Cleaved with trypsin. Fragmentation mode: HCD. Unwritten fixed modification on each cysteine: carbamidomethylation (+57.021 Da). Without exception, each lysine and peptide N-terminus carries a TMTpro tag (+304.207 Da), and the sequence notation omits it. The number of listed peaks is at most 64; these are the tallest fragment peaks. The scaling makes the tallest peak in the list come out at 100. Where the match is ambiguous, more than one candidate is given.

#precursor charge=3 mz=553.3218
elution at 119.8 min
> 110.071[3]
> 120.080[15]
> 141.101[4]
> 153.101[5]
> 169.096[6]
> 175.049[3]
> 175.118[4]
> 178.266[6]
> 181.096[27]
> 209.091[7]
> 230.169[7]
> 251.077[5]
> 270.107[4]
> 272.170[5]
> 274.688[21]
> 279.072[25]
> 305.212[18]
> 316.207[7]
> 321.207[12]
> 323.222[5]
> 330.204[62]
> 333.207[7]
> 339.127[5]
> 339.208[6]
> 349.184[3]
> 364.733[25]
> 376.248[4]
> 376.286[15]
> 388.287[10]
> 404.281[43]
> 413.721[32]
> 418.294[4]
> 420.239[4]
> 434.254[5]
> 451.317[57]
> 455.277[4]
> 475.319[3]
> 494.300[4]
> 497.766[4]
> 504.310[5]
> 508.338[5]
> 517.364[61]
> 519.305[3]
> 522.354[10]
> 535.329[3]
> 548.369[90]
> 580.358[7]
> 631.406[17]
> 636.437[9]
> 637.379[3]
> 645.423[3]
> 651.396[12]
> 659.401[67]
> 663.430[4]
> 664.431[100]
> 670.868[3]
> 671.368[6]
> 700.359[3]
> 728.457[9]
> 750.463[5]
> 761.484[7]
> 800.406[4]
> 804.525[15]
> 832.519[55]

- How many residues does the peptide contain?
  The peptide has 9 residues.

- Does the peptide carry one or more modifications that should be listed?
  Yes, list phosphorylation on T7.

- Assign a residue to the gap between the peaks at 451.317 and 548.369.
  The step is 97.052; proline (P) has residue mass 97.053 and matches it.

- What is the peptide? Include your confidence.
  VIFPAPT(+79.97)PK
Estimated confidence: 0.99

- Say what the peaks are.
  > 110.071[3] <unknown>
> 120.080[15] <immonium F>
> 141.101[4] <internal PA-CO>
> 153.101[5] <unknown>
> 169.096[6] <internal PA>
> 175.049[3] <unknown>
> 175.118[4] <unknown>
> 178.266[6] <unknown>
> 181.096[27] <unknown>
> 209.091[7] <unknown>
> 230.169[7] <unknown>
> 251.077[5] <internal PT(+79.97)-CO>
> 270.107[4] <unknown>
> 272.170[5] <unknown>
> 274.688[21] <y2++>
> 279.072[25] <internal PT(+79.97)>
> 305.212[18] <cleaved tag>
> 316.207[7] <y3-H3PO4++>
> 321.207[12] <unknown>
> 323.222[5] <unknown>
> 330.204[62] <unknown>
> 333.207[7] <unknown>
> 339.127[5] <unknown>
> 339.208[6] <unknown>
> 349.184[3] <unknown>
> 364.733[25] <y4-H3PO4++>
> 376.248[4] <unknown>
> 376.286[15] <a1>
> 388.287[10] <unknown>
> 404.281[43] <b1>
> 413.721[32] <y4++>
> 418.294[4] <unknown>
> 420.239[4] <unknown>
> 434.254[5] <unknown>
> 451.317[57] <y1>
> 455.277[4] <unknown>
> 475.319[3] <unknown>
> 494.300[4] <unknown>
> 497.766[4] <y6++>
> 504.310[5] <unknown>
> 508.338[5] <unknown>
> 517.364[61] <b2>
> 519.305[3] <unknown>
> 522.354[10] <unknown>
> 535.329[3] <unknown>
> 548.369[90] <y2>
> 580.358[7] <unknown>
> 631.406[17] <y3-H3PO4>
> 636.437[9] <a3>
> 637.379[3] <unknown>
> 645.423[3] <unknown>
> 651.396[12] <unknown>
> 659.401[67] <unknown>
> 663.430[4] <unknown>
> 664.431[100] <b3>
> 670.868[3] <unknown>
> 671.368[6] <unknown>
> 700.359[3] <unknown>
> 728.457[9] <y4-H3PO4>
> 750.463[5] <unknown>
> 761.484[7] <b4>
> 800.406[4] <unknown>
> 804.525[15] <a5>
> 832.519[55] <b5>

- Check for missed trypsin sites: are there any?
  No missed sites.

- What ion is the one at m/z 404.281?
  m/z 404.281 = b1; the first residue (V), charge 1+.

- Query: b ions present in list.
  b1, b2, b3, b4 and b5.

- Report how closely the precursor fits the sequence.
  Against the calculated m/z of 553.3240, the error is -3.9 ppm.